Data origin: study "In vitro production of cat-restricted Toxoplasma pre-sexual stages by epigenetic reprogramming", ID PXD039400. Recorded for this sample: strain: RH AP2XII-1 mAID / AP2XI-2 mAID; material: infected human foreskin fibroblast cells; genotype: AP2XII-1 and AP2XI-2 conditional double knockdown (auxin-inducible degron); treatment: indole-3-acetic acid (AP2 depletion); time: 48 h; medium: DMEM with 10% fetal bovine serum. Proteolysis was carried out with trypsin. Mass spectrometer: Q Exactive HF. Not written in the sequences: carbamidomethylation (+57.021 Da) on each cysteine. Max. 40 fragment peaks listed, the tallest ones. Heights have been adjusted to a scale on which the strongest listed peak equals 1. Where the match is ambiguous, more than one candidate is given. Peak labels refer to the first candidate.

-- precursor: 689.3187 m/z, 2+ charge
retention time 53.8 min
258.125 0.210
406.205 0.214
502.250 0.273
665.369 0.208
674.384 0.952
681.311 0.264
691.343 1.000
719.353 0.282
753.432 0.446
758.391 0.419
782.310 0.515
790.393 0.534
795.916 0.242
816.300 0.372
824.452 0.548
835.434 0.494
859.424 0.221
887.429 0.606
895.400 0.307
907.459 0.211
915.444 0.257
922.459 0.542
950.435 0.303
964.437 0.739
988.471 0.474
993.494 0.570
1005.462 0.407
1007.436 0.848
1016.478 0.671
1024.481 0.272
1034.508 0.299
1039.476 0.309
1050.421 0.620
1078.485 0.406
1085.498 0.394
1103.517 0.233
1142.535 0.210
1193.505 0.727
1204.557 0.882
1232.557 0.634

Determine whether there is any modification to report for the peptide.
No, nothing to report.

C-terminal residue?
R = arginine.

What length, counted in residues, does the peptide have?
It has 13 residues.

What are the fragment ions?
719.353 → y6
790.393 → y7
950.435 → y8
1007.436 → y9
1078.485 → y10
1193.505 → y11

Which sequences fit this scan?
{"AIDAGCASCSPLR": "99%"}

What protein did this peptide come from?
Phosphodiesterase (BN1205_014900, A0A125YIV1, Toxoplasma gondii), residues 874 to 886.

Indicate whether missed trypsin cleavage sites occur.
None present.

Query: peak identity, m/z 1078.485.
The peak at m/z 1078.485 is assigned to y10, which represents the last 10 residues (AGCASCSPLR), charge 1+.

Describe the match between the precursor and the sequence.
+3.8 ppm, based on a calculated m/z of 689.3161.